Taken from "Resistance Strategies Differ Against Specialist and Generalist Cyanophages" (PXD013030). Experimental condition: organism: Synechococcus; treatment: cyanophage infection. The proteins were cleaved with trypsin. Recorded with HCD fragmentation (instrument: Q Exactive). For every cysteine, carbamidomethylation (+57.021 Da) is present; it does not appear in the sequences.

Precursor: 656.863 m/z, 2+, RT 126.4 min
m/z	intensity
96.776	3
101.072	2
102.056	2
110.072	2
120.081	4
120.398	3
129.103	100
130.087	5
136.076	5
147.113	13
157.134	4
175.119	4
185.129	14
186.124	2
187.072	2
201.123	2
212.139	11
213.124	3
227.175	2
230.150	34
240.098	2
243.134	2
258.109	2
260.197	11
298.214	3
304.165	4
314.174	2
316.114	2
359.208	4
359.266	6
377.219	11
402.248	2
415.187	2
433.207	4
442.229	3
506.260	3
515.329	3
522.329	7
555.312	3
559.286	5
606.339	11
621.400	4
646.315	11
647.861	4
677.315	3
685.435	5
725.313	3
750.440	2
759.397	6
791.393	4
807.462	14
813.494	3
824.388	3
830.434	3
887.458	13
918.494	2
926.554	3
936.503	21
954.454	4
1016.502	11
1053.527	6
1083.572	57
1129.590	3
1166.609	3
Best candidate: TKFEGEVYVLK
Confidence in the match: 0.99
Mods: none | Calculated mass: 1311.7075 Da | Explained intensity: 72% | Bond coverage: 10 of 10 | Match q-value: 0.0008 | Neutral mass: 1311.711 Da | Peptide ends: one end was not made by the enzyme
Peak assignments:
129.103	y1-H2O+
1083.572	y9+
230.150	b2+
936.503	y8+
807.462	y7+
147.113	y1+
377.219	b3+
606.339	y10++
260.197	y2+
212.139	b2-H2O+
522.329	y4+
359.266	y3+
1053.527	b9+
136.076	imm Y
130.087	y1-NH3+
120.081	imm F
954.454	b8+
359.208	b3-H2O+
791.393	b7+
621.400	y5+
647.861	precursor-H2O++
506.260	b4+
1166.609	b10+
213.124	b2-NH3+
102.056	imm E
316.114	internal-EGE
750.440	y6+
918.494	y8-H2O+
187.072	internal-EG